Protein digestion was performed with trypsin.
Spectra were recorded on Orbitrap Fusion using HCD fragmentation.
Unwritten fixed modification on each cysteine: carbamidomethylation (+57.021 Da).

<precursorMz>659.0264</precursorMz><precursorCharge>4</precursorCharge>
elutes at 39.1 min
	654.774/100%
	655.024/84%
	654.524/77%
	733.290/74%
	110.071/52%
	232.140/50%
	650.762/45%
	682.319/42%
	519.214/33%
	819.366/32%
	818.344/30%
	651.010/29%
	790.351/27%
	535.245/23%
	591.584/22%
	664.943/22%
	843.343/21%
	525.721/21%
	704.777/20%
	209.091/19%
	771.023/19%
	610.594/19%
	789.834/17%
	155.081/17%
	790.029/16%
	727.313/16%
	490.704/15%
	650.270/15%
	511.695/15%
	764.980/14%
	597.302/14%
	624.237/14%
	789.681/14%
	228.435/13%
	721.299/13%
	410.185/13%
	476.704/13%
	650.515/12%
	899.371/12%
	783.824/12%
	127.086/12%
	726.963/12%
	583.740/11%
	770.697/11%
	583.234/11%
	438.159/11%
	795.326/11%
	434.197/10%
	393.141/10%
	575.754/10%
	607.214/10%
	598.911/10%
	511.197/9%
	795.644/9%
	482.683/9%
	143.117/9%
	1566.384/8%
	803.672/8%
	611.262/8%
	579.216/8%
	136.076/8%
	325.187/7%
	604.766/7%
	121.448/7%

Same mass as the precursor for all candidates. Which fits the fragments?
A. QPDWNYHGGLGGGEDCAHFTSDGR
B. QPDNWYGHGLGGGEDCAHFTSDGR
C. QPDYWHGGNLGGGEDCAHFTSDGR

Option B, QPDNWYGHGLGGGEDCAHFTSDGR. The counts of b and y ions that match are 15 for A, 17 for B and 12 for C.

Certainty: secure
Interpreted peaks:
parent-17^4 654.77
parent-17^4 M+1 655.02
parent-18^4 654.52
y14^2 733.29
imm(H) 110.07
y2 232.14
y6 682.32
b9-18^2 519.21
y7 819.37
y16^2 818.34
y5 535.25
y17^3 591.58
y19^3 664.94
b7-18 843.34
y9^2 525.72
y13^2 704.78
b2-17 209.09
y18^3 610.59
y15^2 789.83
b8-18^2 490.70
y21^3 764.98
b5-17 624.24
y7^2 410.19
b15-17^2 783.82
y20^3 726.96
y10^2 M+1 583.74
y10^2 583.23
b4-17 438.16
y4 434.20
b10-18^2 575.75
internal DNWY 579.22
imm(Y) 136.08
b11-17^2 604.77